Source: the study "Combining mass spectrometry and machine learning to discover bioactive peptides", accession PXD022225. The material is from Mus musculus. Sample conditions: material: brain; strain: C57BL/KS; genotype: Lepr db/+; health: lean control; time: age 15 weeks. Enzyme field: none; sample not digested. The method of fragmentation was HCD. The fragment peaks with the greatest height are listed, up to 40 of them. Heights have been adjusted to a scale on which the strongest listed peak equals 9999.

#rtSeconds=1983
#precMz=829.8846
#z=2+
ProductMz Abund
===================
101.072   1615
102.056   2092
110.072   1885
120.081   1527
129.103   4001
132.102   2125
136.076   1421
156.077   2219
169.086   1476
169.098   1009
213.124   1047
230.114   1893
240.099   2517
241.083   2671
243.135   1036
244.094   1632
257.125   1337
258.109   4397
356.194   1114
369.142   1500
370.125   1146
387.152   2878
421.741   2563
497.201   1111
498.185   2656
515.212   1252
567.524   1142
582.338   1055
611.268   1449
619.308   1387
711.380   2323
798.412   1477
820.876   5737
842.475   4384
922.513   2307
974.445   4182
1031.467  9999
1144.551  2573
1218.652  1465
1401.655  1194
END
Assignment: QEEQLGPEESREEV (prob. 0.90)
Modified residues: none
Formula: C67H107N19O30
Intensity explained: 58%
Cleavages seen: 6 of 13
Peak assignments:
101.072,a1
102.056,immonium E
230.114,a2
240.099,b2-H2O
241.083,b2-NH3
258.109,b2
369.142,b3-H2O
370.125,b3-NH3
387.152,b3
497.201,b4-H2O
498.185,b4-NH3
515.212,b4
611.268,b5-NH3
619.308,y5
820.876,parent-H2O^2
974.445,y8
1031.467,y9
1144.551,y10
1401.655,y12